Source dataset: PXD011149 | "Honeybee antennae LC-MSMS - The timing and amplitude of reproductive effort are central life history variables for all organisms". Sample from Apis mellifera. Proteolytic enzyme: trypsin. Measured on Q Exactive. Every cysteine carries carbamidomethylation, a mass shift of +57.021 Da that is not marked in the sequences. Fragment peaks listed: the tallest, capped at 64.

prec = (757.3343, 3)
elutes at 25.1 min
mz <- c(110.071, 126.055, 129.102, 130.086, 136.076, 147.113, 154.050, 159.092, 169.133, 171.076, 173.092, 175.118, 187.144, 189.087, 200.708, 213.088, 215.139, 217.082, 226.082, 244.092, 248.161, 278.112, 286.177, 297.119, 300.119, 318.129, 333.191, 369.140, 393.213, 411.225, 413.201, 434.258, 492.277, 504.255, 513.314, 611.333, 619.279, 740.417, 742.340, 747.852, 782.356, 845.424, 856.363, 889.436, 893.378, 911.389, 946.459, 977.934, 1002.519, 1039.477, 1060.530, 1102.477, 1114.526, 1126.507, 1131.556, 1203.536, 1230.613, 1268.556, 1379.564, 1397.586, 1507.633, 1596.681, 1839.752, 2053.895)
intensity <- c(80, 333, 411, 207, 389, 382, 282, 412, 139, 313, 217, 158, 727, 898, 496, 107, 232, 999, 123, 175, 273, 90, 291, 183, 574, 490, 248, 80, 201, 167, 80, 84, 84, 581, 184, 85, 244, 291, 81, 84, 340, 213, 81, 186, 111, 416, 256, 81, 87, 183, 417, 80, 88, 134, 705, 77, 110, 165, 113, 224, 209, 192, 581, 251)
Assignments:
147.113,y1
333.191,y2
504.255,y4
619.279,y5
782.356,y6
911.389,y7
1039.477,y8
1268.556,y10
1397.586,y11
1596.681,y13
1839.752,y15
2053.895,y17
217.082,b2
318.129,b3
129.102,y1-H2O
130.086,y1-NH3
893.378,y7-H2O
1379.564,y11-H2O
1507.633,y12-H2O
300.119,b3-H2O
413.201,b4-H2O
856.363,b8-NH3
189.087,a2
187.144,int(TI-CO)
215.139,int(TI)
226.082,int(EN-H2O)
244.092,int(EN)
136.076,Y immonium
159.092,W immonium
Peptide: SETIENAQENDKEYDGNWK
P(correct): 0.99
Formula: C95H140N26O39 | Intensity explained: 60% | Bonds covered: 13 of 18 | Organism: Apis mellifera | Residues the ladder does not order: S1-E2, E5-N6, A7-Q8, N10-D11, G16-N17